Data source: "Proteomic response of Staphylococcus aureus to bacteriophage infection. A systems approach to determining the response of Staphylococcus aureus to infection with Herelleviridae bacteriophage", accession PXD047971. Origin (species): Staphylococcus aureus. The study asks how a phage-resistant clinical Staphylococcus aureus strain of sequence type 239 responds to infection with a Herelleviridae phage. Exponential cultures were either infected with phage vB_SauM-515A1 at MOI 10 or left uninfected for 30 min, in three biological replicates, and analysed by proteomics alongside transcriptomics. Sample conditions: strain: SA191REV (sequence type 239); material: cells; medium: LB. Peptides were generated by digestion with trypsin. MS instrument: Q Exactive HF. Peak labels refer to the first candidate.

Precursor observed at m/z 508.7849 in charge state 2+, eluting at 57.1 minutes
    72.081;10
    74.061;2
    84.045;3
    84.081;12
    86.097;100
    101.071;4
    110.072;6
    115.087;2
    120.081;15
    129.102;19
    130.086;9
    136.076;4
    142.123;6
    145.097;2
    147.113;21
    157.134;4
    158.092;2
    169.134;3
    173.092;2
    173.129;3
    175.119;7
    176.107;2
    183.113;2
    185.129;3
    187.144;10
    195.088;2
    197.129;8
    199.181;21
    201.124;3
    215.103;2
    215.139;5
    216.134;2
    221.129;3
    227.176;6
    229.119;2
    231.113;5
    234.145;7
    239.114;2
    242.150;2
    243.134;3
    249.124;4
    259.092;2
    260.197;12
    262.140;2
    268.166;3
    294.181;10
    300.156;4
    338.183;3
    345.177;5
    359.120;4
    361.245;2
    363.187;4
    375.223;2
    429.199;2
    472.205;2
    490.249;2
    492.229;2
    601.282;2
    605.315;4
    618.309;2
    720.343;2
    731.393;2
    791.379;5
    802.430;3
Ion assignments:
immonium L/I 86.10
y1 147.11
y1-H2O 129.10
y2 260.20
immonium K-NH3 84.08
a2 187.14
y1-NH3 130.09
b2-H2O 197.13
b2 215.14
int QDD 359.12
int AL-CO 157.13
immonium Q 101.07
immonium Q-NH3 84.05
int DI-CO 201.12
y7 802.43
b3-H2O 268.17
int AL 185.13
int LQ 242.15
int LQDD 472.21
immonium T 74.06
int TA 173.09
int TA-CO 145.10
y4 490.25
y5 618.31
y6 731.39
y3 375.22
int DI 229.12
y5-NH3 601.28
Plausible peptides:
- ITALQDDIK | secure
Error: +0.3 ppm; Share of listed intensity explained: 60%; Cleavages seen: 7 of 8; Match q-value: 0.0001; Stretches of unproven order: I1-T2